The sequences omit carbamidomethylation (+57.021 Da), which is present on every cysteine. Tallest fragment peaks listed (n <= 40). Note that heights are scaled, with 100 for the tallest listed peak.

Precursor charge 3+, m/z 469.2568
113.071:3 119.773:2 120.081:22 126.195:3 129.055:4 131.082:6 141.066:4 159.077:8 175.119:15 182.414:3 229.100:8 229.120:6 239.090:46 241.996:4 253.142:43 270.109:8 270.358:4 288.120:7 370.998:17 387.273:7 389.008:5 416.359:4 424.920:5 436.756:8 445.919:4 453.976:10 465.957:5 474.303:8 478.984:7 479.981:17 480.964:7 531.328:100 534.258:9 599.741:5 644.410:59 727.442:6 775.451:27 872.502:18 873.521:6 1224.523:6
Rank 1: GTEVFPMLGSVLR
Assignment confidence: secure, 99%
PTMs: none; Calculated monoisotopic mass: 1404.7435 Da; Explained intensity: 59%; Backbone bonds with an ion: 9 of 12; Precursor neutral mass: 1404.749 Da; Residues whose order the peaks leave open: G1-T2, V4-F5, V11-L12
Annotated peaks: 175.119 (y1 +R) | 387.273 (y3 +VL) | 474.303 (y4 +S) | 531.328 (y5 +G) | 644.410 (y6 +L) | 775.451 (y7 +M) | 872.502 (y8 +P) | 436.756 (y8++) | 159.077 (b2 +GT) | 288.120 (b3 +E) | 534.258 (b5 +VF) | 141.066 (b2-H2O) | 270.109 (b3-H2O) | 131.082 (a2) | 229.100 (internal-PM) | 229.120 (internal-EV) | 120.081 (F immonium)

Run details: Species sampled: Homo sapiens. Proteolytic enzyme: trypsin. Spectra were acquired by HCD fragmentation.